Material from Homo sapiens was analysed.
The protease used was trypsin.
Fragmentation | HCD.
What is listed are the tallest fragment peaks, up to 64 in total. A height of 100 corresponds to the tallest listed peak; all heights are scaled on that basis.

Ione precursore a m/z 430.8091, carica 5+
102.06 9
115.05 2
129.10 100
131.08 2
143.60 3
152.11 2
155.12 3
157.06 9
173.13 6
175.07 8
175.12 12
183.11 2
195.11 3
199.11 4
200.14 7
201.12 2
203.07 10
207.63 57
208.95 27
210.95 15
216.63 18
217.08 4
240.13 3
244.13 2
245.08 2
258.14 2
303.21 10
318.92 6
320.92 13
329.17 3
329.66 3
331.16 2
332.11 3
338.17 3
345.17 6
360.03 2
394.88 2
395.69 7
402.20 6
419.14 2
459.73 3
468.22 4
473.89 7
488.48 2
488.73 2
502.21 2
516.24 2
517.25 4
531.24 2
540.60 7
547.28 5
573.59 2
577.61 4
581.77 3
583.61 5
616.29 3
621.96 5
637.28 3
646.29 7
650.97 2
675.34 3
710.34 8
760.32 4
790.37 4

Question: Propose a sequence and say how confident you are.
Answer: AKSDESIKEEDKDQDEKR (firm, 99%)

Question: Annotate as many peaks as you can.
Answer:
- immonium E, 102.06
- y2-NH3++, 143.60
- y2++, 152.11
- internal SI-CO, 173.13
- internal SD-CO, 175.07
- y1, 175.12
- b2-NH3, 183.11
- b2, 200.14
- internal SI, 201.12
- internal SD, 203.07
- y3-H2O++, 207.63
- y3++, 216.63
- internal ES, 217.08
- internal KE-H2O, 240.13
- internal DK, 244.13
- internal DE, 245.08
- internal KE, 258.14
- y2, 303.21
- y5-H2O++, 329.17
- y5-NH3++, 329.66
- internal KSD, 331.16
- internal SDE, 332.11
- y5++, 338.17
- y8+++, 345.17
- y6++, 395.69
- b4, 402.20
- internal SDES, 419.14
- y7++, 459.73
- y11+++, 473.89
- internal KEED, 502.21
- y8++, 517.25
- b5, 531.24
- y13+++, 540.60
- y4, 547.28
- b15+++, 573.59
- y9++, 581.77
- y14+++, 583.61
- y15+++, 621.96
- y10-H2O++, 637.28
- y10++, 646.29
- y16+++, 650.97
- y5, 675.34
- y11++, 710.34
- y6, 790.37

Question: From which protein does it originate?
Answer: DNA (cytosine-5)-methyltransferase 1 (DNMT1, P26358), residues 187 to 204.

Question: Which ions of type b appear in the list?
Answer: b2, b4, b5 and b15.

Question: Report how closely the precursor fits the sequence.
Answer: Theoretical m/z 430.8100; mass error -2.0 ppm.